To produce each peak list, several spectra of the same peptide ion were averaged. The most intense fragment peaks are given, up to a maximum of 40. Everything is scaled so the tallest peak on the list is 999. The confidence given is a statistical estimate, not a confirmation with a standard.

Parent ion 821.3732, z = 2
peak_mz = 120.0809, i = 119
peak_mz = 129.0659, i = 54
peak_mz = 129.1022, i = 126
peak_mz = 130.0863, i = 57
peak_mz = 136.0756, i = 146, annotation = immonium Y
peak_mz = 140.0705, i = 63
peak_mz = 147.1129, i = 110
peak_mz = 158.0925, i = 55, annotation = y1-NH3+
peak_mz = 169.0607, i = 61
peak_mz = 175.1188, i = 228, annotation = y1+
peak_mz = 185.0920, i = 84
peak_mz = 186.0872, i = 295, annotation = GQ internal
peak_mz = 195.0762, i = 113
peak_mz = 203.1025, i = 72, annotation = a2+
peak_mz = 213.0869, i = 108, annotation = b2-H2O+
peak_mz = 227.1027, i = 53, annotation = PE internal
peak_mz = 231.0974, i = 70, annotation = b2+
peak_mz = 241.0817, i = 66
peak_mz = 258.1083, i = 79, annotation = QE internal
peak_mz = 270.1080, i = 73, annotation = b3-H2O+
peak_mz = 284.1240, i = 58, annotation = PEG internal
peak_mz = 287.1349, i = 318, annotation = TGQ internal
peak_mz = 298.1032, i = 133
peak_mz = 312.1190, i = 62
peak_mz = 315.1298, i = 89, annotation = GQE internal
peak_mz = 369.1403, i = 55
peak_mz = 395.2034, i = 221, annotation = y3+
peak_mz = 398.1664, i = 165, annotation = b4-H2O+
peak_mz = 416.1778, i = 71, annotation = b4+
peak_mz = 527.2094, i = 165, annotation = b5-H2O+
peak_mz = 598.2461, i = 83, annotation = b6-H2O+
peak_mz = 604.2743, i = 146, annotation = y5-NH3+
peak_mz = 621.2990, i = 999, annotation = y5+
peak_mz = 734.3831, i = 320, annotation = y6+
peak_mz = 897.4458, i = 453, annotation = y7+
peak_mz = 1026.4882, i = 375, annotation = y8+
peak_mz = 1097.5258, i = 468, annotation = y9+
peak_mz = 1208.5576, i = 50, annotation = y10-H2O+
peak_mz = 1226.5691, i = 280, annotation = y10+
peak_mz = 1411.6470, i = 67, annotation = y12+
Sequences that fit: {"ETGQEAEYLPEGYR": 0.99}
Elemental formula: C71H104N18O27
Calculated mass: 1640.7318 Da
Share of listed intensity explained: 83%
Backbone bonds with an ion: 9 of 13
Protein match: Type I restriction enzyme EcoKI methylase subunit (hsdM, P08957)
Order not fixed by the main ion series: E1-T2, G3-Q4, P10-E11, G12-Y13

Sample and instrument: Sample species: Escherichia coli. Frag. method: HCD.